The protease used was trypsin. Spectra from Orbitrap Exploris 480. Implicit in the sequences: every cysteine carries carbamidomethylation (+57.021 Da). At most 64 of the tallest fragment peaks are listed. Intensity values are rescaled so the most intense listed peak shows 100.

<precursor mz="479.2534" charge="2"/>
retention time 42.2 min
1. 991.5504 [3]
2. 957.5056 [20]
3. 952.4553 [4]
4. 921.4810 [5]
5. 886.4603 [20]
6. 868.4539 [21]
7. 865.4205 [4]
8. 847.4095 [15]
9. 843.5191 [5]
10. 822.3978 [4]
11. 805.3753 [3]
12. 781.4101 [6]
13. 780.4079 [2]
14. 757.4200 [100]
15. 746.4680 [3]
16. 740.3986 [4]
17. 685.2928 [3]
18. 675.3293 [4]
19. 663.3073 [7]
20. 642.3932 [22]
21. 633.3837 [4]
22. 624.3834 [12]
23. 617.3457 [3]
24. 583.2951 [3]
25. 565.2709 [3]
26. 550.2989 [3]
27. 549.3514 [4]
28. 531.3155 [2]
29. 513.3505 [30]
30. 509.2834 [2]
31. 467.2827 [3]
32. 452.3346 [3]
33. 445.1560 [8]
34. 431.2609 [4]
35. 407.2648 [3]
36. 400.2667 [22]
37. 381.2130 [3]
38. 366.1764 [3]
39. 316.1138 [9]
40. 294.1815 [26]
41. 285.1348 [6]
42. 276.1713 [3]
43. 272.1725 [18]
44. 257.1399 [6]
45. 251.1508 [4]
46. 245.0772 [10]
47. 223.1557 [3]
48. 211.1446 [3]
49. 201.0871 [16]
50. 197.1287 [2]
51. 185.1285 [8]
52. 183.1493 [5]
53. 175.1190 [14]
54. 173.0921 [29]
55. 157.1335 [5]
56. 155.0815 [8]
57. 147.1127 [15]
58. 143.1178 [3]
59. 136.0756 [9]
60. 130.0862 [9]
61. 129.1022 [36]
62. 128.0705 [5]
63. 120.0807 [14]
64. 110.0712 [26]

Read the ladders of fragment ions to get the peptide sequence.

Precursor at m/z 479.2534 and 2+, hence neutral mass 956.492 Da.

Starting from water plus a proton (19.018), the y series reads from the C-terminus:
y1 175.1190: +156.1012 = R
y2 272.1725: +97.0535 = P
y3 400.2667: +128.0942 = K
y4 513.3505: +113.0838 = L/I
y5 642.3932: +129.0427 = E
y6 757.4200: +115.0268 = D
y7 886.4603: +129.0403 = E
Delta mass, final y ion to intact peptide (MH+): 71.04 = A

b series, N-terminal residue first, counted from a proton (1.007):
b2 201.0871: +200.0798 = possibly A + E
b3 316.1138: +115.0267 = D
b4 445.1560: +129.0422 = E

Peptide: AEDEIKPR | calculated mass: 956.493 Da. Note that the steps do not separate L from I.

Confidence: almost certain
Fragment annotation:
a2: 173.09
y1: 175.12
b2: 201.09
internal-ED: 245.08
y2: 272.17
b3: 316.11
y3: 400.27
b4: 445.16
y4: 513.35
y5-H2O: 624.38
y5: 642.39
y6-NH3: 740.40
y6: 757.42
y7-H2O: 868.45
y7: 886.46
prec: 957.51